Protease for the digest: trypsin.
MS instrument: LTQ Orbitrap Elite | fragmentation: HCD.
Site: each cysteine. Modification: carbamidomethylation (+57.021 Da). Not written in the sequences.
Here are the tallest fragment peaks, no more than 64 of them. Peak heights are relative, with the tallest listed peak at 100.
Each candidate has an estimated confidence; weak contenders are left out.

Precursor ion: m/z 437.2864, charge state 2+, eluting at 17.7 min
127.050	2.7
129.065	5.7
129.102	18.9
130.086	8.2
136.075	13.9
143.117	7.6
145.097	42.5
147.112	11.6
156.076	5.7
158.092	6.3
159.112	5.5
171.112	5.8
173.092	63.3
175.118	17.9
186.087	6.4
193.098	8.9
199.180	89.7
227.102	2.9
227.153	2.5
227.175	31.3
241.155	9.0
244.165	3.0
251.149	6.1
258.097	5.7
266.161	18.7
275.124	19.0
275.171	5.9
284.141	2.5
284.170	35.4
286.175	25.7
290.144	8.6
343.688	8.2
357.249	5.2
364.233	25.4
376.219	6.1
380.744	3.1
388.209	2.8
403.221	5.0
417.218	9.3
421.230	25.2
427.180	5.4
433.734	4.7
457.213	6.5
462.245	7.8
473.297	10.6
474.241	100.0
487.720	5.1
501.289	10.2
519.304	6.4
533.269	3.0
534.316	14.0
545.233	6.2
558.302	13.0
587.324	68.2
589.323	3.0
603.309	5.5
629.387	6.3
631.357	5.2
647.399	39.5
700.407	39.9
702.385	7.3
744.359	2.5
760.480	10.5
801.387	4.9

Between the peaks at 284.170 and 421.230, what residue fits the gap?
gap=137.060; residue=histidine (H); residue mass=137.059

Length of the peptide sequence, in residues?
A total of 7 residues.

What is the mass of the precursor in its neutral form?
872.558 Da, from (m/z − 1.00728) × 2.

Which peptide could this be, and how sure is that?
LILLHHK 99%

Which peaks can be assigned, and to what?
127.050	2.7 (?)
129.065	5.7 (?)
129.102	18.9 (y1-H2O+)
130.086	8.2 (y1-NH3+)
136.075	13.9 (?)
143.117	7.6 (?)
145.097	42.5 (?)
147.112	11.6 (y1+)
156.076	5.7 (?)
158.092	6.3 (?)
159.112	5.5 (?)
171.112	5.8 (?)
173.092	63.3 (?)
175.118	17.9 (?)
186.087	6.4 (?)
193.098	8.9 (?)
199.180	89.7 (a2+)
227.102	2.9 (?)
227.153	2.5 (?)
227.175	31.3 (b2+)
241.155	9.0 (?)
244.165	3.0 (?)
251.149	6.1 (?)
258.097	5.7 (?)
266.161	18.7 (y2-H2O+)
275.124	19.0 (?)
275.171	5.9 (?)
284.141	2.5 (?)
284.170	35.4 (y2+)
286.175	25.7 (?)
290.144	8.6 (?)
343.688	8.2 (?)
357.249	5.2 (?)
364.233	25.4 (b6++)
376.219	6.1 (?)
380.744	3.1 (y6++)
388.209	2.8 (int(LHH))
403.221	5.0 (y3-H2O+)
417.218	9.3 (?)
421.230	25.2 (y3+)
427.180	5.4 (?)
433.734	4.7 (?)
457.213	6.5 (?)
462.245	7.8 (?)
473.297	10.6 (?)
474.241	100.0 (?)
487.720	5.1 (?)
501.289	10.2 (int(LLHH))
519.304	6.4 (?)
533.269	3.0 (?)
534.316	14.0 (y4+)
545.233	6.2 (?)
558.302	13.0 (?)
587.324	68.2 (?)
589.323	3.0 (?)
603.309	5.5 (?)
629.387	6.3 (?)
631.357	5.2 (?)
647.399	39.5 (y5+)
700.407	39.9 (?)
702.385	7.3 (?)
744.359	2.5 (?)
760.480	10.5 (y6+)
801.387	4.9 (?)
Likely interfering peptide: TALLGGGQR, 2+, precursor 436.75. Ions: 173.092 -> b2+, 175.118 -> y1+, 286.175 -> b3+, 417.218 -> y4+, 474.241 -> y5+, 587.324 -> y6+, 700.407 -> y7+